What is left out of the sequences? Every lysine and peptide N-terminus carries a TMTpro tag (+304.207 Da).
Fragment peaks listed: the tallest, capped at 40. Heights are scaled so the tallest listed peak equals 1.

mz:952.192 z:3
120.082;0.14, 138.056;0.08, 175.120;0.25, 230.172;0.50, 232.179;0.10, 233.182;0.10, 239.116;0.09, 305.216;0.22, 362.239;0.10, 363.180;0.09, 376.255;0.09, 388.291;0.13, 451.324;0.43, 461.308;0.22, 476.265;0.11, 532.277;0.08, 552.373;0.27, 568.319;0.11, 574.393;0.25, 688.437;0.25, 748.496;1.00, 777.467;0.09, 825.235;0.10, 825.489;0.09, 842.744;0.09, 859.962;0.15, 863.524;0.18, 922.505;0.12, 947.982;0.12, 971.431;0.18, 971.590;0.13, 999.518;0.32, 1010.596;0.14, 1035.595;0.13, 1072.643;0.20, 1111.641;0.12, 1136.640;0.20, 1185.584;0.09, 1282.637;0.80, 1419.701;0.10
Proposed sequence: GVLNM[Oxidation]SLTPSQGTHTFDPVTK
Est. probability: 99%
Close rivals: none
PTMs: oxidation on M5
Calculated mass: 2853.5192 Da
Bonds covered: 13 of 20
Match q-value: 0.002
From protein: AP-3 complex subunit mu-2 (Ap3m2, Q8R2R9)
Location: 317-337
Protein's organism: Mus musculus
Measured neutral mass: 2853.554 Da
Order taken from the database: M5-S6, P9-H14, P18-V19
Peaks accounted for:
mz,ion
451.32,y1
552.37,y2
748.50,y4
863.52,y5
1010.60,y6
1111.64,y7
859.96,y13^2
362.24,b1
461.31,b2
574.39,b3
688.44,b4
922.51,b6
1035.60,b7
1136.64,b8
971.59,b7-64
1072.64,b8-64
239.12,int TH
120.08,imm F
305.22,intact tag

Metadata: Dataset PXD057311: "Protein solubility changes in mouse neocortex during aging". This one is from Mus musculus. Neocortex tissue fractions run on short gels, in-gel trypsin digestion, TMT 18-plex labelling, pooling, basic pH reverse phase fractionation, nano C18 LC-MS/MS (90 min gradient) in data-dependent HCD mode on an Orbitrap. Recorded for this sample: run type: fraction series; material: neocortex; fraction: basic pH fraction 20. The protease here was trypsin. Spectra from Orbitrap Exploris 480, fragmentation method HCD.